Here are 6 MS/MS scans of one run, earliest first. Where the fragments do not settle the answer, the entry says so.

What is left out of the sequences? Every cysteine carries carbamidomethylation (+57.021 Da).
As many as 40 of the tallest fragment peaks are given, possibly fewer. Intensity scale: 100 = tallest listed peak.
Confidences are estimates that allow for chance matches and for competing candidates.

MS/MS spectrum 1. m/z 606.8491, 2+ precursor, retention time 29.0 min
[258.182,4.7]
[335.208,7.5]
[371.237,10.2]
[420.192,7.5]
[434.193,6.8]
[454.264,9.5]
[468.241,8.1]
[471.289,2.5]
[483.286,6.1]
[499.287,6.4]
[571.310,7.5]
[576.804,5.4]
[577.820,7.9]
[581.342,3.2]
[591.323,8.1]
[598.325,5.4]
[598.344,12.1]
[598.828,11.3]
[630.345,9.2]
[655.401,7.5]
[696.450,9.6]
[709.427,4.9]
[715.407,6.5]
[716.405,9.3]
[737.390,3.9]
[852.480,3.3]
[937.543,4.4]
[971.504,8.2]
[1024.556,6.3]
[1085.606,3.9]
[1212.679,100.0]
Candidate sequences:
1. KIEQPLLDEK: fairly confident, 90%
Ions assigned: {"y8": 971.504, "b4": 499.287, "b6": 709.427, "b8": 937.543, "prec-NH3^2": 598.325, "prec": 1212.679}

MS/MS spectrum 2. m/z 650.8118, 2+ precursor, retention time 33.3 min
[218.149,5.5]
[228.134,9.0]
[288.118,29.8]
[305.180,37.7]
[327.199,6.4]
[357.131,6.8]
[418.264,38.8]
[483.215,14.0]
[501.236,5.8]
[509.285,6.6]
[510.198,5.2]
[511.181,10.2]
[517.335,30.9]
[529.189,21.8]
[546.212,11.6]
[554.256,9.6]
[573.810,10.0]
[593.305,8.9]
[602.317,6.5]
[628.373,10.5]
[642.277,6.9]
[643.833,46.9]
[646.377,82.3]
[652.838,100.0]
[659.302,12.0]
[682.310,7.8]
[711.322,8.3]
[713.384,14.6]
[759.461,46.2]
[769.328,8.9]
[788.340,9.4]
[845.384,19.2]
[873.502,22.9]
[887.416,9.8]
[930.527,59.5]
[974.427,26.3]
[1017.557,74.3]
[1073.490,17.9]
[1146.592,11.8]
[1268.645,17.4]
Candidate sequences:
1. INVEYQYSER: fairly confident, 90%
Ions assigned: {"y4": 554.256, "y5": 682.310, "y6": 845.384, "y7": 974.427, "y8": 1073.490, "b2": 228.134, "b3": 327.199}

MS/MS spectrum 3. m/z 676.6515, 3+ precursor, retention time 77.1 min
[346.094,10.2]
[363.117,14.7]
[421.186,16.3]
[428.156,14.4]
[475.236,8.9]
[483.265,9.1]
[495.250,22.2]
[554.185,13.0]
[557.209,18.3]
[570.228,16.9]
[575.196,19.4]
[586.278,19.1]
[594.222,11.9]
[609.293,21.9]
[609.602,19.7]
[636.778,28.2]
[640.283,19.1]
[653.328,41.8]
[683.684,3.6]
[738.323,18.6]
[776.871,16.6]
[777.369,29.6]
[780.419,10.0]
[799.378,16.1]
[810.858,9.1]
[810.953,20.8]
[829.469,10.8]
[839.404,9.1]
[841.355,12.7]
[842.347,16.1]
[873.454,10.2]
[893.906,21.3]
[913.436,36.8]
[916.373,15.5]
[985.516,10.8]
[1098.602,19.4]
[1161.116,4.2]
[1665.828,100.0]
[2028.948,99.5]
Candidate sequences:
1. AMCLSDDHILWFGTFSK: fairly confident, 90%
Ions assigned: {"y8": 985.516, "y9": 1098.602, "y13^2": 776.871, "y14": 1665.828, "y15^2": 913.436, "y15^3": 609.293, "b3": 363.117, "y13^2 13C": 777.369}

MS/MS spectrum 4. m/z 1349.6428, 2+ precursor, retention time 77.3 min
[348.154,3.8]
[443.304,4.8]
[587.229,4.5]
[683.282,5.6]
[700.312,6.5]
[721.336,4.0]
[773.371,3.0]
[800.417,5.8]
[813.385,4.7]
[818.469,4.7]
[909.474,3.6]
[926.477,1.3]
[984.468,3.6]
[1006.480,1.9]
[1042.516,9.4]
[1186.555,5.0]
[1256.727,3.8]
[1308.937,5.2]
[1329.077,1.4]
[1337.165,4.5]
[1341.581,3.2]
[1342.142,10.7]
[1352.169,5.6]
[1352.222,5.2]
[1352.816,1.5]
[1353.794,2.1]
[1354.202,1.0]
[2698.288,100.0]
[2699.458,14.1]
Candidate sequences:
1. ENDEVIILDPSYDSYESPVLLCK: tentative, 60%
Ions assigned: {"b5": 587.229, "b6": 700.312, "b7": 813.385, "b8": 926.477, "b6-NH3": 683.282, "b8-NH3": 909.474, "prec": 2698.288}

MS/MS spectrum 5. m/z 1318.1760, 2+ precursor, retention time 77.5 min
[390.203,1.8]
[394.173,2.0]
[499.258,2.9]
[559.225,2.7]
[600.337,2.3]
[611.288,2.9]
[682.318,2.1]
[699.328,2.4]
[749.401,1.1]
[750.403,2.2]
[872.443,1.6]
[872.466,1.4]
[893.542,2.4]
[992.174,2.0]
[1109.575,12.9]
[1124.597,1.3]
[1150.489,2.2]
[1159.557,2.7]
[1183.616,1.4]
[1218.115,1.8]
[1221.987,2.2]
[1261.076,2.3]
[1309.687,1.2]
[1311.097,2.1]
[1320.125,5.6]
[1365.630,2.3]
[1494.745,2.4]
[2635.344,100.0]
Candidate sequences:
1. SITNPDALVNVGTLMPTYTGSLSQR: tentative, 60%
Ions assigned: {"y3": 390.203, "y10": 1109.575, "y23^2": 1218.115, "b7": 699.328, "b11": 1124.597, "y14-NH3": 1494.745, "b7-NH3": 682.318, "prec": 2635.344}

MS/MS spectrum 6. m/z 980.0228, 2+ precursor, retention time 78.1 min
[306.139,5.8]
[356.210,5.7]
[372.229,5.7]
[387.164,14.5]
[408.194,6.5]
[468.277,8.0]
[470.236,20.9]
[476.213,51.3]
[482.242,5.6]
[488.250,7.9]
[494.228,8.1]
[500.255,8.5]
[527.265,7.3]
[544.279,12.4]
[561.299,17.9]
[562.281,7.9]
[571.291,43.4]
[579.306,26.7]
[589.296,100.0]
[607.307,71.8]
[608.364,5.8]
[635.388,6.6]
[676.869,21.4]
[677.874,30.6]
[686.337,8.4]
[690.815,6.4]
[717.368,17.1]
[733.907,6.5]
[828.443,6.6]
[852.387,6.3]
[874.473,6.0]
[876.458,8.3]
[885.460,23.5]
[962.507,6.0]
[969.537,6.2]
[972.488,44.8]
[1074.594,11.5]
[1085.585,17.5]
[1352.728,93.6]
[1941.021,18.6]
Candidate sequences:
1. ASFTSIPGLLSPAPFGGSPR: fairly confident, 90%
Ions assigned: {"y7": 717.368, "y9": 885.460, "y10": 972.488, "y11": 1085.585, "y14": 1352.728, "y14^2": 676.869, "b3": 306.139, "b5": 494.228, "b6": 607.307, "b9": 874.473, "b11": 1074.594, "b5-H2O": 476.213, "b6-H2O": 589.296, "b10-H2O": 969.537, "PAPFG internal": 470.236, "PAPFGG internal": 527.265}

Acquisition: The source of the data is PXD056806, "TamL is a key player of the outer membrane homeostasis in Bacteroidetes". The sample was taken from Flavobacterium johnsoniae. Recorded for this sample: medium: CYE medium. Digestion of the proteins employed trypsin. MS instrument: timsTOF Pro.